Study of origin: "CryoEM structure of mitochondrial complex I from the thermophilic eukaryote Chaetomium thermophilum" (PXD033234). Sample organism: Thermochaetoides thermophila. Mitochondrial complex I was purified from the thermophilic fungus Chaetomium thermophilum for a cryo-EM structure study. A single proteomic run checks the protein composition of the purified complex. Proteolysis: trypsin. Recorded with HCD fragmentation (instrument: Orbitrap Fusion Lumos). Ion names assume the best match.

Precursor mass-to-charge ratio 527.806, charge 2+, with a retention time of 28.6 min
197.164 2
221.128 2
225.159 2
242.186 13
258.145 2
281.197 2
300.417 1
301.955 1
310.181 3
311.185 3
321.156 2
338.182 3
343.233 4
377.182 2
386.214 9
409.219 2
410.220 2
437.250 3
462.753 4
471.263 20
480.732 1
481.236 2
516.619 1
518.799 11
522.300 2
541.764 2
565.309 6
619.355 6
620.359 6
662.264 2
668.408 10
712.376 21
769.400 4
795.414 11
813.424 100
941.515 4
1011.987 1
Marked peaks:
  338.182 y2
  437.250 y3
  565.309 y4
  712.376 y5
  813.424 y6
  941.515 y7
  471.263 y7^2+
  242.186 b2
  343.233 b3
  321.156 y2-NH3
  795.414 y6-H2O
  462.753 y7-NH3^2+
  225.159 b2-NH3
  518.799 precursor-H2O^2+
  377.182 internal TFQ
First choice: LKTFQVYR
Reliability: 0.99
Modifications: none
Bond coverage: 6 of 7
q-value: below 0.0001
From protein: Succinate dehydrogenase [ubiquinone] iron-sulfur subunit, mitochondrial (CTHT_0054850, G0SBU7)
Residues: 55-62
Precursor neutral mass: 1053.597 Da
Order not shown by the fragments: Y7-R8